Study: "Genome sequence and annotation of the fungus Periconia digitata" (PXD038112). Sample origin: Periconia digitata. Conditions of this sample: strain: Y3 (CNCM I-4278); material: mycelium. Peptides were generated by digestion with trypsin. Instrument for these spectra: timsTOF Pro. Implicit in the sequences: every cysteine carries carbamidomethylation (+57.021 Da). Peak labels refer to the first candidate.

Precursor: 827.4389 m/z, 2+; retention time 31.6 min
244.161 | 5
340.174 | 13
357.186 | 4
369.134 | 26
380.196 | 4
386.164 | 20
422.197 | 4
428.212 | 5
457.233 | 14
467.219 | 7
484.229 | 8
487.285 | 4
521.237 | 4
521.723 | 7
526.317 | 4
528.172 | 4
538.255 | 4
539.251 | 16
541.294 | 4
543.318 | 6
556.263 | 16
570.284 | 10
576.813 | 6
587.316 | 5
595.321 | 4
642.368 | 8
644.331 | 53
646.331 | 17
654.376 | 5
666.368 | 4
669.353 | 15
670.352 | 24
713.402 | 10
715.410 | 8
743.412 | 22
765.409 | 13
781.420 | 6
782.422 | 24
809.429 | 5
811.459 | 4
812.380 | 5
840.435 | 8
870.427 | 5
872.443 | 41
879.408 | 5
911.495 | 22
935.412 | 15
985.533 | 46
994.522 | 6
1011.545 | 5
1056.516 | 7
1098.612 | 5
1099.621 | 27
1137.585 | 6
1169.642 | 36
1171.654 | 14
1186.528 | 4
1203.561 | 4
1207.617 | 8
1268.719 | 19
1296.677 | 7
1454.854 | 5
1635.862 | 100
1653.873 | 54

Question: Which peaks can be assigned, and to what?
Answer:
* 244.16 = y2
* 587.32 = y6
* 644.33 = y7
* 743.41 = y8
* 872.44 = y9
* 985.53 = y10
* 1098.61 = y11
* 1169.64 = y12
* 1268.72 = y13
* 386.16 = b4
* 556.26 = b6
* 669.35 = b7
* 911.50 = b9
* 1296.68 = b14
* 570.28 = y6-NH3
* 428.21 = y9-NH3++
* 541.29 = y11-NH3++
* 576.81 = y12-NH3++
* 369.13 = b4-NH3
* 467.22 = b5-H2O
* 538.26 = b6-H2O
* 539.25 = b6-NH3
* 765.41 = b8-NH3
* 1137.59 = b12-NH3
* 1207.62 = b13-H2O
* 1653.87 = precursor

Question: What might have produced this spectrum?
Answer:
1. QADAVALLEVGSAANPK (prob. 0.99)